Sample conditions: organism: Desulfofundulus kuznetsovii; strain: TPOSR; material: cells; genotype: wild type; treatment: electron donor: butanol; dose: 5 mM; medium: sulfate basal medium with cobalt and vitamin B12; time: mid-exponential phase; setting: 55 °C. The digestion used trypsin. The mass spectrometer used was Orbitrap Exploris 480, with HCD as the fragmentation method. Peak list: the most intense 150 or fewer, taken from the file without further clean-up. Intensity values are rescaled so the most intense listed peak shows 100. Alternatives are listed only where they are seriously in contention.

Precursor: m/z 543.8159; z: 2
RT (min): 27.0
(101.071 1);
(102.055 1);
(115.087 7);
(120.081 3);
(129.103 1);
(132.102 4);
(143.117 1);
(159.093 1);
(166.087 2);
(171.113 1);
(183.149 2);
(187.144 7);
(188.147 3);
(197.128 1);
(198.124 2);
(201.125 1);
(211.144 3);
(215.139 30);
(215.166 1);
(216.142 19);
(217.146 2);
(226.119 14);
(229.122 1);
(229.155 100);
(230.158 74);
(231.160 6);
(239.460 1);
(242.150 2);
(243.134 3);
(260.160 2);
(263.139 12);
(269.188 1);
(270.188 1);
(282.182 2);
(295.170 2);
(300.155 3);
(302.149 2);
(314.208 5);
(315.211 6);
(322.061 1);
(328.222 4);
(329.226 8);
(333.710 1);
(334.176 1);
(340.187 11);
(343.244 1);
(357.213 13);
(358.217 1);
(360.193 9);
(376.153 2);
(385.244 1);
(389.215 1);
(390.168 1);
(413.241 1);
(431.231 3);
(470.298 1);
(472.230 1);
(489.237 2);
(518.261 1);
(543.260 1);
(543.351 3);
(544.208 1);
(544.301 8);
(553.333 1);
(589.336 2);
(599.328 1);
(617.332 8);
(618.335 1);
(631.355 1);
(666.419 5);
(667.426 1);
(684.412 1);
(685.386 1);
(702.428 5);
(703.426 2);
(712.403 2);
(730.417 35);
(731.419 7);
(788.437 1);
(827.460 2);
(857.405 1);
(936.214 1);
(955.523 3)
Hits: {"KLM(+15.99)EVLPQL": "99%"}
Modified residues: oxidation on M3
Calculated mass: 1085.6155 Da
Error: +1.6 ppm
Matched intensity: 23%
Bonds covered: 5 of 8
Source protein: Malate dehydrogenase (mdh, A0A1M6BJ77)
Stretches of unproven order: K1-E4
Identified fragments:
Imm-Q: 101.071
Imm-E: 102.055
y1: 132.102
y2-H2O: 242.150
y2-NH3: 243.134
y2: 260.160
y3-NH3: 340.187
y3: 357.213
y3+i: 358.217
int. M(+15.99)EV: 376.153
int. LM(+15.99)E: 390.168
y4: 470.298
int. LM(+15.99)EV: 489.237
b4: 518.261
b5-CH4SO: 553.333
a5: 589.336
b5-H2O: 599.328
b5: 617.332
b5+i: 618.335
b6-CH4SO: 666.419
b6-CH4SO+i: 667.426
b6-H2O: 712.403
b6: 730.417
b6+i: 731.419
b8: 955.523